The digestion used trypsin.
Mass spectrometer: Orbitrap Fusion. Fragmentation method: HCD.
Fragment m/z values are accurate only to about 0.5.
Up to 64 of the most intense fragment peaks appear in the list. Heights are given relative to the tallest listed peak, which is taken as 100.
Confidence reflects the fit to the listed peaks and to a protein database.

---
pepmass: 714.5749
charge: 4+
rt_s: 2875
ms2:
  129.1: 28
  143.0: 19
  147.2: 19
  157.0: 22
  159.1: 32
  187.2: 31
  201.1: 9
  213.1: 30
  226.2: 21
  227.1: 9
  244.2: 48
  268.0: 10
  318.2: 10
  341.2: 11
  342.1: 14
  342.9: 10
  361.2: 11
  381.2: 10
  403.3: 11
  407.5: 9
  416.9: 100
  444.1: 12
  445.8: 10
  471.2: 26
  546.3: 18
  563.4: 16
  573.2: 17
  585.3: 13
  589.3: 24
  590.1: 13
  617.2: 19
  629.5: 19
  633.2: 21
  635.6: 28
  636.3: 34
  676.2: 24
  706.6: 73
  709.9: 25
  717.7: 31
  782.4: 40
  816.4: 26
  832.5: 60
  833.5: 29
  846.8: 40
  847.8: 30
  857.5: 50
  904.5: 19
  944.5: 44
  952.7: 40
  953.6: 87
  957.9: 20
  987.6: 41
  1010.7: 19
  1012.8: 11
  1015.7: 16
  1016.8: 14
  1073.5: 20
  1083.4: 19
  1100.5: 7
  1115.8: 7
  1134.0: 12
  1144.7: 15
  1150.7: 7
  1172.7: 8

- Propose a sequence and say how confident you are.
  VSVCAETFNPDEEEEDNDPRVVHPK
Estimated probability: 99%

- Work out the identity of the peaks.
  y7++ = 416.9 | y7+ = 832.5 | y22+++ = 857.5 | y2+ = 244.2 | y14++ = 846.8 | y16++ = 952.7 | y13++ = 782.4 | a2+ = 159.1 | y12++ or y6-H2O+ = 717.7 | b2+ = 187.2 | y7+ iso1 = 833.5 | y1-H2O+ = 129.1 | b6+ = 589.3 | y2-H2O+ = 226.2 | y18++ = 1083.4 | y15++ = 904.5 | y1+ = 147.2 | y19++ = 1134.0 | a4+ = 361.2 | b18++ = 1012.8 | y3+ = 381.2

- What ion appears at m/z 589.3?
  The identity of the m/z 589.3 peak is b6+: the first 6 residues (VSVCAE), charge 1+.